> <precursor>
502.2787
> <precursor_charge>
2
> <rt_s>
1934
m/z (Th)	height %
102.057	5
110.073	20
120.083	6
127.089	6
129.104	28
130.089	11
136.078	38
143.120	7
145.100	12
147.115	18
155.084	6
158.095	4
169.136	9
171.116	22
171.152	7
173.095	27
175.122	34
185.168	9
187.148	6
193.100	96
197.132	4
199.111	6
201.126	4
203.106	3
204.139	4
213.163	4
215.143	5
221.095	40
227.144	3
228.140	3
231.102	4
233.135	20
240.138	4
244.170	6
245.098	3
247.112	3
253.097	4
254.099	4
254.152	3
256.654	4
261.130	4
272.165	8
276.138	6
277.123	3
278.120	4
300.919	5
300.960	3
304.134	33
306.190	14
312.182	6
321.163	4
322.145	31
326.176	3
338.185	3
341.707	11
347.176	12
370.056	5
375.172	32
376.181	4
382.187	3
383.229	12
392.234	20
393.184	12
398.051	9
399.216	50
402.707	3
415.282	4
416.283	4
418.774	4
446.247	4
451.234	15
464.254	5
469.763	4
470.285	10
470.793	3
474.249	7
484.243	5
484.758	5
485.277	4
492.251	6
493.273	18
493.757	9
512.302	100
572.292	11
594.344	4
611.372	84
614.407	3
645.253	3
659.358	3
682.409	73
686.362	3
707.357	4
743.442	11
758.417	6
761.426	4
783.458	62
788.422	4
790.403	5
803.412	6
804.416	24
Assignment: GYTAVISHR
Posterior probability: 99%
Mods: none | Chemical formula: C44H70N14O13 | Precursor mass error: +18.1 ppm | Explained intensity: 70% | Backbone bonds with an ion: 7 of 8 | From protein: Enolase (eno, A0A1D2K5L8) | Protein positions: 361-369 | Taxon: Brochothrix thermosphacta | Precursor neutral mass: 1002.543 Da | Termini: one end was not made by the enzyme
Ions assigned:
H immonium 110.073
Y immonium 136.078
int AV-CO 143.120
int TA-CO 145.100
int TA-H2O 155.084
y1-NH3 158.095
int AV 171.116
int TA 173.095
y1 175.122
int VI-CO 185.168
a2 193.100
int IS 201.126
int VI 213.163
b2 221.095
int TAV-H2O 254.152
y4++ 256.654
int TAV 272.165
b3-H2O 304.134
y5++ 306.190
y2 312.182
b3 322.145
int ISH 338.185
y6++ 341.707
b4-H2O 375.172
y3-NH3 382.187
y7-H2O++ 383.229
y7++ 392.234
b4 393.184
y3 399.216
a5 464.254
b5 492.251
p-H2O++ 493.273
y4 512.302
y5-NH3 594.344
y5 611.372
y6 682.409
y7 783.458

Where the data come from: Sample details: material: bacterial cells; medium: meat simulation medium; time: exponential growth phase. The proteins were cleaved with trypsin. Spectra were recorded on Q Exactive HF-X using HCD fragmentation.